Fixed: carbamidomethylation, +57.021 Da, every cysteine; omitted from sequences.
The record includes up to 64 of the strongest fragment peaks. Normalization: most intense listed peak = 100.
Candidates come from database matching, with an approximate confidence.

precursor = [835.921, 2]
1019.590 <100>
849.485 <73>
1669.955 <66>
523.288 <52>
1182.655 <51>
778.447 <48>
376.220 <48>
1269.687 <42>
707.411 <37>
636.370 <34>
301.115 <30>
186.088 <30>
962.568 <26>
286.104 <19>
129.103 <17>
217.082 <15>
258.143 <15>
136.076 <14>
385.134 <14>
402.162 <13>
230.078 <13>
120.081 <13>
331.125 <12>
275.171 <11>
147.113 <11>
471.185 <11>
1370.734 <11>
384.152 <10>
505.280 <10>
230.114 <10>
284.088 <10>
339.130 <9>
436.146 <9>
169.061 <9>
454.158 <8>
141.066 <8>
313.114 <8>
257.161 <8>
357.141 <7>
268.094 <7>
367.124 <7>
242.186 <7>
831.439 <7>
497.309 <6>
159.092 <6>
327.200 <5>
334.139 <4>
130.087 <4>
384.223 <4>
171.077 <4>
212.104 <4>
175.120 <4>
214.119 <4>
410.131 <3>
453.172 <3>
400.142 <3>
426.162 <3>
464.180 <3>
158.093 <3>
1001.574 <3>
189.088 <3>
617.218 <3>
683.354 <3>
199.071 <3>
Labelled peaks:
imm. F	120.08
y1-H2O	129.10
y1-NH3	130.09
imm. Y	136.08
y1	147.11
a2	158.09
b2-NH3	169.06
internal TS-H2O	171.08
b2	186.09
internal TS	189.09
internal DT-H2O	199.07
internal TQ-H2O	212.10
internal AAA	214.12
internal DT	217.08
internal ND	230.08
internal TQ	230.11
y2-H2O	257.16
y2-NH3	258.14
y2	275.17
b3-NH3	284.09
b3	301.12
internal NDT-H2O	313.11
internal NDT	331.13
y3	376.22
b4-H2O	384.15
b4-NH3	385.13
b4	402.16
b5-H2O	471.19
y4-H2O	505.28
y4	523.29
y5	636.37
y6	707.41
y7	778.45
y8	849.49
y9	962.57
y10-H2O	1001.57
y10	1019.59
y11	1182.66
y12	1269.69
y13	1370.73
Best hit: ANDTSYGLAAALFTQK
Assignment confidence: very high
Modifications: none
Molecular formula: C74H115N19O25
Backbone bonds with an ion: 14 of 15
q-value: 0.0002
Protein: aldehyde dehydrogenase (NAD(+)) (BJF96_g2294, A0A2J8DP01)
Residues: 416-431
Species: Verticillium dahliae
Observed mass: 1669.827 Da

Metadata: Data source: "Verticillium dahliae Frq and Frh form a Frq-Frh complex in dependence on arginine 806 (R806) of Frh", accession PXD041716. Sampled organism(s): Verticillium dahliae JR2. Recorded for this sample: strain: JR2; material: mycelium; medium: simulated xylem medium; time: 2 days; extract: GFP pull-down eluate. The protease used was trypsin. What were the spectra measured on? Q Exactive HF. Peaks come from MaxQuant's processed lists, in which most multiply charged fragments are given as 1+.